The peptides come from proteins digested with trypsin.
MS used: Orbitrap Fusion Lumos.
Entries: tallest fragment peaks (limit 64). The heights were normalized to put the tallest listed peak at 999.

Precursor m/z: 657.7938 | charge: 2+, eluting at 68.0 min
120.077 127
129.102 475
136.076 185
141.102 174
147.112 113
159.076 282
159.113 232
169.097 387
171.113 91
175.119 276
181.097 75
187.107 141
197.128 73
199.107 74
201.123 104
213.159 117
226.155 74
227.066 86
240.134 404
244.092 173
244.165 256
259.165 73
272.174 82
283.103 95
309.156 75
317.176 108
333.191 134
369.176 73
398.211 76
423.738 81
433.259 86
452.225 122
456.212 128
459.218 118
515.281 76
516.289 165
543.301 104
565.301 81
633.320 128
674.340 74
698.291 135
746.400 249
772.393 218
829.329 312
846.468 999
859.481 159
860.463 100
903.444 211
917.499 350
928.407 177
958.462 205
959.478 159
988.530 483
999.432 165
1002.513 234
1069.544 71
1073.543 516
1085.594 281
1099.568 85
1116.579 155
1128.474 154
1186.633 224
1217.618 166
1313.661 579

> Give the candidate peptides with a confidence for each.
1. SVEAVMMDYNR: 0.99

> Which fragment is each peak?
136.076 Imm-Y
159.113 a2
169.097 b2-H2O
175.119 y1
187.107 b2
369.176 b4-H2O
452.225 y3
698.291 y5
829.329 y6
928.407 y7
999.432 y8
1128.474 y9

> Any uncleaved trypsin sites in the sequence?
Missed cleavages: none.

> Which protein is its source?
Dynein heavy chain linker domain-containing protein (g.11124, A0A1B6GI93, Cuerna arida), residues 32 to 42.

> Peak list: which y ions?
y1, y3, y5, y6, y7, y8 and y9.